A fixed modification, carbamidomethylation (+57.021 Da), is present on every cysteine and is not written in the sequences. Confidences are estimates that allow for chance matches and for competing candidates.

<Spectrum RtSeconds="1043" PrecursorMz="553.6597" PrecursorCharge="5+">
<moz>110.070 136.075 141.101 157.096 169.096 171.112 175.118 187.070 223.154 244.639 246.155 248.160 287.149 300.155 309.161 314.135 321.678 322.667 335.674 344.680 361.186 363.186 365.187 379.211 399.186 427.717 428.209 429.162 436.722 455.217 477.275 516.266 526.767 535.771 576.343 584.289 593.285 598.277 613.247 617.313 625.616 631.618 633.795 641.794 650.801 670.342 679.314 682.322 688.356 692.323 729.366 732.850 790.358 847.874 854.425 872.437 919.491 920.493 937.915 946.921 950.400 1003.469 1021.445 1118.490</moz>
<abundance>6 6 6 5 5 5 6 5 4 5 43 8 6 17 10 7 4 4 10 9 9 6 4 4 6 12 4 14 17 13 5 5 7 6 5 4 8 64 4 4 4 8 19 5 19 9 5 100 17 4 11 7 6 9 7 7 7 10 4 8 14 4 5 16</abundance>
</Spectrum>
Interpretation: HLQHTAPSPTDDTPAPEREHADDAR (99%)
Mods: none
Monoisotopic mass: 2763.2597 Da
Precursor mass error: +0.9 ppm
Share of listed intensity explained: 79%
Backbone bonds with an ion: 14 of 24
Source protein: Transmembrane protein (TGME49_241240, S8GFM4)
Species: Toxoplasma gondii
Measured neutral mass: 2763.262 Da
Peak identities: 110.07 (Imm-H); 141.10 (AP-CO internal); 169.10 (AP internal); 175.12 (y1); 187.07 (AD internal); 223.15 (a2); 246.16 (y2); 300.16 (b5-H2O++); 309.16 (b5++); 314.14 (PTD internal); 335.67 (b6-H2O++); 344.68 (b6++); 361.19 (y3); 379.21 (b3); 399.19 (y10+++); 427.72 (b8-H2O++); 428.21 (b8-NH3++); 429.16 (PTDD internal); 436.72 (b8++); 455.22 (y12+++); 516.27 (b4); 526.77 (b10-H2O++); 535.77 (b10++); 593.29 (b11++); 598.28 (y10++); 613.25 (PSPTDD internal); 617.31 (b5); 631.62 (y17+++); 633.80 (y11++); 641.79 (b12-H2O++); 650.80 (b12++); 670.34 (b6-H2O); 682.32 (y12++); 688.36 (b6); 692.32 (b13-H2O++); 732.85 (y13++); 790.36 (y14++); 847.87 (y15++); 854.43 (b8-H2O); 872.44 (b8); 937.92 (y17-H2O++); 946.92 (y17++)

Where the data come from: This sample is of Toxoplasma gondii ME49 origin. Recorded for this sample: strain: ME49; extract: in-gel tryptic digest. Digestion: trypsin. Which instrument? Orbitrap Eclipse.